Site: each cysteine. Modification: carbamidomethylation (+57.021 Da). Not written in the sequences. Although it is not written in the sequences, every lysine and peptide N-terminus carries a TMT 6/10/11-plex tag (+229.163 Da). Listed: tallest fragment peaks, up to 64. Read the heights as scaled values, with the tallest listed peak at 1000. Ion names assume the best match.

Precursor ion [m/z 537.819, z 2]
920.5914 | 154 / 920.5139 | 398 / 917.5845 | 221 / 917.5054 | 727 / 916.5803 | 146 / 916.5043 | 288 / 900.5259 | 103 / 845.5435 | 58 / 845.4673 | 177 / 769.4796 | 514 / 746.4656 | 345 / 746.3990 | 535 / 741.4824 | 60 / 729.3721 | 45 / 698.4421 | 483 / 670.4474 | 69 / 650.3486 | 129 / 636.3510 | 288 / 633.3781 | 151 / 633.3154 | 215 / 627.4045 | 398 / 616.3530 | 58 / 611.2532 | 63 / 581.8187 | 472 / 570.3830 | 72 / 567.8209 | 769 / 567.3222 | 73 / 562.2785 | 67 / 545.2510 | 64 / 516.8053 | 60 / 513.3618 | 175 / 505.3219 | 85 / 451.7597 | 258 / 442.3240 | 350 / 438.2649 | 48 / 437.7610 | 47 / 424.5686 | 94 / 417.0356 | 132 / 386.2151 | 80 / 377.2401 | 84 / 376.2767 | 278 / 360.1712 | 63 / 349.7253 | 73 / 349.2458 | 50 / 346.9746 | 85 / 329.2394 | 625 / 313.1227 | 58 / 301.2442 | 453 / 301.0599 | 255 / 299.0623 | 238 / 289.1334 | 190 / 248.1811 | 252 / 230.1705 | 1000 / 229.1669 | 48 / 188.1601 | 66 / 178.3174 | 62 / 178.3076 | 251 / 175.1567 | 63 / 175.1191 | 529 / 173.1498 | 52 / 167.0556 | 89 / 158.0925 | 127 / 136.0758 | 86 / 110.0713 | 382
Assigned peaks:
158.09 y1-17
175.12 y1
230.17 whole tag
289.13 y2-17
301.24 a1
329.24 b1
360.17 y3-17
442.32 b2
513.36 b3
545.25 y5-17
562.28 y5
627.40 b4
633.32 y6
670.45 a5
698.44 b5
729.37 y7-17
741.48 a6
746.40 y7
769.48 b6
900.53 b7
Top hit: VIANAAMR - 99%
Theoretical neutral mass: 1073.6218 Da
Backbone bonds with an ion: 7 of 7
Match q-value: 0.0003
Order taken from the database: none

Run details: Sample origin: Arabidopsis thaliana. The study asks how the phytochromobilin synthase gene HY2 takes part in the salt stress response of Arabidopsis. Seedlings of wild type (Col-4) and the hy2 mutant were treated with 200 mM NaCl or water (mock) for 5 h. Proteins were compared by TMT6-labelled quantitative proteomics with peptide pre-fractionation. Sample conditions: strain: Col-4; material: seedlings; genotype: wild type; medium: half-strength Murashige and Skoog, 1% sucrose, agar; fraction: 5. Digest: trypsin. Fragmentation by HCD; spectra measured on Orbitrap Fusion Lumos.